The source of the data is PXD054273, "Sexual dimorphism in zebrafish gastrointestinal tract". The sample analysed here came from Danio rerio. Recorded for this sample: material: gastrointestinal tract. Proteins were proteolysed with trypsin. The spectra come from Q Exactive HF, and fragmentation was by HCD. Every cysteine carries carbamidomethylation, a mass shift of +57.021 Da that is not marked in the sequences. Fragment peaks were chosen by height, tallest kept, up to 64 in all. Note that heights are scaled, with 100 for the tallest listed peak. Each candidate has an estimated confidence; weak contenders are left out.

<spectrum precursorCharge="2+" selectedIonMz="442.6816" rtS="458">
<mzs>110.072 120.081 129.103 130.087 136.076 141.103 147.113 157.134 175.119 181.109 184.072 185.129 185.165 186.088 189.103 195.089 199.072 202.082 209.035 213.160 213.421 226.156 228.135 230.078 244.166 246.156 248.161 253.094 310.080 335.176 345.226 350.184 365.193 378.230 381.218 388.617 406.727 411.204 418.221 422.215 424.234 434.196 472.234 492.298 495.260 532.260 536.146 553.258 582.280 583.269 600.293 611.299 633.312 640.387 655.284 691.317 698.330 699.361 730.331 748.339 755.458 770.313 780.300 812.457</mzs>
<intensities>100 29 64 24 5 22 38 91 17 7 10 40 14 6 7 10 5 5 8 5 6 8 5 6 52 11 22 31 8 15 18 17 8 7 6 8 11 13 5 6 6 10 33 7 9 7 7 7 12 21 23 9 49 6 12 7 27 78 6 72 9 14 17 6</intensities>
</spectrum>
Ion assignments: y1-H2O at 129.103, y1 at 147.113, imm F at 120.081, y1-NH3 at 130.087, y6 at 770.313, y5 at 655.284, y4 at 495.260, y3 at 381.218, b2 at 230.078, a2 at 202.082
Best candidate: NDCNSFK
Estimated probability: 90%
Also possible: n/a
Molecular formula: C35H53N11O14S
Monoisotopic mass: 883.3494 Da
Error: -0.9 ppm
Bonds covered: 5 of 6
Residues whose order the peaks leave open: S5-F6